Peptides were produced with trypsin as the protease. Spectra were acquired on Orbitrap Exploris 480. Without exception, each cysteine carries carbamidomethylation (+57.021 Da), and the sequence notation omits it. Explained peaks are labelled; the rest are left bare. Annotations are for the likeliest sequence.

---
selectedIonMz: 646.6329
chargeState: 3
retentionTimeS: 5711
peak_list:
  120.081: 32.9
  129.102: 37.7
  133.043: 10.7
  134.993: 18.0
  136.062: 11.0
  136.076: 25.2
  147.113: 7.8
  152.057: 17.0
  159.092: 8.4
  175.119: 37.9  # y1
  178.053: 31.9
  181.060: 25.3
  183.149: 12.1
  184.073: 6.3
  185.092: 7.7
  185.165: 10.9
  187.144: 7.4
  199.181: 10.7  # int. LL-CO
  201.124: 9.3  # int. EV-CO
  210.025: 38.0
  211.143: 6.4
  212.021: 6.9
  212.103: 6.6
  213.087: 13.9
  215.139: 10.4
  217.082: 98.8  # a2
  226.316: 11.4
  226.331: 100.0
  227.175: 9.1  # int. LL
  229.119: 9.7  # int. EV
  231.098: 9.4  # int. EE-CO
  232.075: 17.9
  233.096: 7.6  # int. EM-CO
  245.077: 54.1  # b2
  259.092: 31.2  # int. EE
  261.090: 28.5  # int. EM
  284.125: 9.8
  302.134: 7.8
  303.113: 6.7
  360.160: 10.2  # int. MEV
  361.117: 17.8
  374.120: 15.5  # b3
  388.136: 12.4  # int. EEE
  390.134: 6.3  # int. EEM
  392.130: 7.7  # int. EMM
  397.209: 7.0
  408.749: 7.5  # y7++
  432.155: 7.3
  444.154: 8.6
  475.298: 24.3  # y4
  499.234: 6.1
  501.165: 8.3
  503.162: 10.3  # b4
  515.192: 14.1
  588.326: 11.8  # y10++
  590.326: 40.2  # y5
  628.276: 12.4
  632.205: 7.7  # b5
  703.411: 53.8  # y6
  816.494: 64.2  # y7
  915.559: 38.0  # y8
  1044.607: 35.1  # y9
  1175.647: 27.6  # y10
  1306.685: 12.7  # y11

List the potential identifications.
DEEEEMMEVLLDATKR
Match probability: 99%

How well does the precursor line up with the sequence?
We calculate m/z 646.6325, so the error is +0.6 ppm.

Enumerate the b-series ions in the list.
b2, b3, b4 and b5.

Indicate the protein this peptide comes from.
Tenascin-R (Tnr, Q05546), residues 811 to 826.